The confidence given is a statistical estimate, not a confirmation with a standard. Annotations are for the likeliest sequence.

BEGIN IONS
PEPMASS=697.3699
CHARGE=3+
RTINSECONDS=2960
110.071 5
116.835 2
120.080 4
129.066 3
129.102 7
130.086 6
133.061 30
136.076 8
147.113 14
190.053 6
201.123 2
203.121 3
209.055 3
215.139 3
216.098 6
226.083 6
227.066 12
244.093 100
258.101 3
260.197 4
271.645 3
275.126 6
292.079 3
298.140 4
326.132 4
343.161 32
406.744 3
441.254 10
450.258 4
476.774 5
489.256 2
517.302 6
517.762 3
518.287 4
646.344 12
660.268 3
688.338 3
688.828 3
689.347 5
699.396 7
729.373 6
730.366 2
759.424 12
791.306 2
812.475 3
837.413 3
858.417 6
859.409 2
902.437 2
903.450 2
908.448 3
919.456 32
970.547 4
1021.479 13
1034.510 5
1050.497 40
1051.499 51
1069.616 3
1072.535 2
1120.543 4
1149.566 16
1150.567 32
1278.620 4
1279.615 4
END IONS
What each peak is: y1 +K (147.113), y7 (729.373), y8 +E (858.417), y9 +Y (1021.479), y10 +V (1120.543), y12 +SA (1278.620), b2 +HH (275.126), b4 +IT (489.256), b6 +PL (699.396), b7 +L (812.475), b7^2 (406.744), b8^2 +S (450.258), b9 +A (970.547), b10 +V (1069.616), y1-18 (129.102), y1-17 (130.086), b8-18^2 (441.254), b9-18^2 (476.774), imm. H (110.071), imm. Y (136.076), y12 isotope (1279.615)
Suggested sequence: HHITPLLSAVYEGHVSCVK
Probability: 0.99
PTMs: none; Molecular formula: C94H148N26O26S; Protein's organism: Mus musculus; Measured neutral mass: 2089.088 Da; Order not fixed by the main ion series: I3-T4, P5-L6, G13-V18

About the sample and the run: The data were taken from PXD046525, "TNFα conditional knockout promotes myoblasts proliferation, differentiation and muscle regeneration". The sample was prepared from Mus musculus. Proteins were digested with trypsin. The spectra come from Orbitrap Exploris 480, and fragmentation was by HCD.